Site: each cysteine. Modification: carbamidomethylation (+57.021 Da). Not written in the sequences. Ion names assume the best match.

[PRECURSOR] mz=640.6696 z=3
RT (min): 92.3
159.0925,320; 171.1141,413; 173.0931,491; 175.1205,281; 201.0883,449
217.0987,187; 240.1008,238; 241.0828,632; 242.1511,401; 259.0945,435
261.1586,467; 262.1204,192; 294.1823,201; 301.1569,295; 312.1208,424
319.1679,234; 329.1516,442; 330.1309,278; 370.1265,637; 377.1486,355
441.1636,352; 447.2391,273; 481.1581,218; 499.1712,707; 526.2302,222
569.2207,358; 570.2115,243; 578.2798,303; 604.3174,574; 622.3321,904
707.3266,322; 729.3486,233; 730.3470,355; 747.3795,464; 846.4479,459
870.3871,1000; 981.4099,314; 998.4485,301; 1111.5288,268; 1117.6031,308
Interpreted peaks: {"y7": 747.3795, "y8": 846.4479, "y11": 1117.6031, "b2": 262.1204, "b3": 377.1486, "y7-NH3": 730.3470}
Shortlist:
#1 FNDALELGTIVNASGDRK, 0.90
Error: +6.3 ppm
Bonds covered: 5 of 17
Stretches of unproven order: F1-N2, A4-L7, G8-I10, N12-K18

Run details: Derived from Bombyx mori. Enzyme used for proteolysis: trypsin. Spectra were acquired by HCD fragmentation; the instrument was Orbitrap Exploris 480.